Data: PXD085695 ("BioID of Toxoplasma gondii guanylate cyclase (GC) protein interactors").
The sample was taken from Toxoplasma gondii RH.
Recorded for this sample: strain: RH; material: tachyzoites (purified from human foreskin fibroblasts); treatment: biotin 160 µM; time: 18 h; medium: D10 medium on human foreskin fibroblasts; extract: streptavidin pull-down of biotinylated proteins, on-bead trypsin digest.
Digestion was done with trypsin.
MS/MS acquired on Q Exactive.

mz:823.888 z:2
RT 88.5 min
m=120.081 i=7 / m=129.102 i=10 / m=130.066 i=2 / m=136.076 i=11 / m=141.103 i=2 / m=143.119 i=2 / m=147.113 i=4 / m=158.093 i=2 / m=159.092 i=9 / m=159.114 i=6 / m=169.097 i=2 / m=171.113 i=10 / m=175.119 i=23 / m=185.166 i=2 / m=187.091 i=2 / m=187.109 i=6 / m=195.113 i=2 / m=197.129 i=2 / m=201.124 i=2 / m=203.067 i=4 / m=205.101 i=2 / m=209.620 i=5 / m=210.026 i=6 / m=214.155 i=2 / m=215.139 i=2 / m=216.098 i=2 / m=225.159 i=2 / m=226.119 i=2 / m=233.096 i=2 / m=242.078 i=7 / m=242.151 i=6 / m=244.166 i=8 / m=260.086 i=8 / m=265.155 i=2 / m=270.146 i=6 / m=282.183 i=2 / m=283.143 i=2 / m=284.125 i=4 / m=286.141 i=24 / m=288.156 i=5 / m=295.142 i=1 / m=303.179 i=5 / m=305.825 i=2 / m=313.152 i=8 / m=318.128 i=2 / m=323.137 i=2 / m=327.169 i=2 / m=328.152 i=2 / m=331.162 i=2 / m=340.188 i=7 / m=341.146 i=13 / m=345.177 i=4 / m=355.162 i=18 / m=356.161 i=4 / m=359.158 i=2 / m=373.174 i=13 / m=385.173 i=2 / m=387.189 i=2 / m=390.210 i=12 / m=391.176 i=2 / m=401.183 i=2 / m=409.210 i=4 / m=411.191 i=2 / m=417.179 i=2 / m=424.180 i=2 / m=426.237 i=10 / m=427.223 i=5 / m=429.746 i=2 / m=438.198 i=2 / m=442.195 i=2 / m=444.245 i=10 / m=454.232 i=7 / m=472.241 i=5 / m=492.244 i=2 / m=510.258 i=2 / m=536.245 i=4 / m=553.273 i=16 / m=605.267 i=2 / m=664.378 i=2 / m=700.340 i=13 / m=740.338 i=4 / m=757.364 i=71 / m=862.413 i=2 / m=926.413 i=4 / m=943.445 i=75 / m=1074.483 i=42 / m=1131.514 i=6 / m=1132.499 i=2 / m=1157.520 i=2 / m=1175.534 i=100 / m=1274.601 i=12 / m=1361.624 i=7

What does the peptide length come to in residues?
The peptide is 14 residues long.

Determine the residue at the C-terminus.
Arginine (R)

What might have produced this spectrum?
{"LGDSVTMWGFYSQR": 0.99}

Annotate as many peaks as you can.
{"y1": 175.119, "y2": 303.179, "y3": 390.210, "y4": 553.273, "y5": 700.340, "y6": 757.364, "y7": 943.445, "y8": 1074.483, "y9": 1175.534, "y10": 1274.601, "y11": 1361.624, "b2": 171.113, "b3": 286.141, "b4": 373.174, "b5": 472.241, "y1-NH3": 158.093, "y4-NH3": 536.245, "y6-NH3": 740.338, "y7-NH3": 926.413, "y9-H2O": 1157.520, "b4-H2O": 355.162, "b5-H2O": 454.232, "a2": 143.119, "a4": 345.177, "a5": 444.245, "SV-CO internal": 159.114, "SV-H2O internal": 169.097, "SV internal": 187.109, "VT internal": 201.124, "DS internal": 203.067, "TM-CO internal": 205.101, "SQ internal": 216.098, "TM internal": 233.096, "GDS-H2O internal": 242.078, "GDS internal": 260.086, "SVT-H2O internal": 270.146, "SVT internal": 288.156, "MW internal": 318.128, "GDSV internal": 359.158, "WGF internal": 391.176, "imm(F)": 120.081, "imm(Y)": 136.076, "imm(W)": 159.092}

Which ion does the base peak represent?
The ion y9 accounts for m/z 1175.534: the last 9 residues (TMWGFYSQR), charge 1+.